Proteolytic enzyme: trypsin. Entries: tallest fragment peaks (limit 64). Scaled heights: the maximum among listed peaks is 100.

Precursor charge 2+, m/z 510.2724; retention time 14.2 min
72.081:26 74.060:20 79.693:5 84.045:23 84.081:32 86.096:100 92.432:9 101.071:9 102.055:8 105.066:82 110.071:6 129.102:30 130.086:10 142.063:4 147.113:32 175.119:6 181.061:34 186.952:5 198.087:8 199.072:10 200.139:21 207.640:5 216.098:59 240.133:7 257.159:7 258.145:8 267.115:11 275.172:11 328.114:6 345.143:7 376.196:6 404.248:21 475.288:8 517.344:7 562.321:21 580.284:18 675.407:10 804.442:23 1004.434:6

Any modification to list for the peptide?
No modifications to list.

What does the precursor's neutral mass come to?
Using (m/z − 1.00728) × 2, the mass is 1018.530 Da.

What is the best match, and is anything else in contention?
SQELSSIQK
Confidence in the match: confident, 99%

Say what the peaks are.
84.045 -> imm. E-H2O, 84.081 -> imm. K-NH3, 86.096 -> imm. L/I, 101.071 -> imm. Q, 102.055 -> imm. E, 129.102 -> y1-H2O, 130.086 -> y1-NH3, 147.113 -> y1, 198.087 -> b2-H2O, 199.072 -> b2-NH3, 216.098 -> b2, 257.159 -> y2-H2O, 258.145 -> y2-NH3, 275.172 -> y2, 328.114 -> b3-NH3, 345.143 -> b3, 475.288 -> y4, 562.321 -> y5, 675.407 -> y6, 804.442 -> y7

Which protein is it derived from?
Mechanosensitive ion channel family protein (DD751_01800, A0A496H713, Helicobacter pylori), residues 20 to 28 (other genes whose proteins hold it: 15).

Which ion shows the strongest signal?
The peak at m/z 86.096 is assigned to imm. L/I, which represents the immonium ion of leucine or isoleucine.

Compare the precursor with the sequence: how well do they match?
+0.7 ppm, based on a calculated m/z of 510.2720.

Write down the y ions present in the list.
y1, y2, y4, y5, y6 and y7.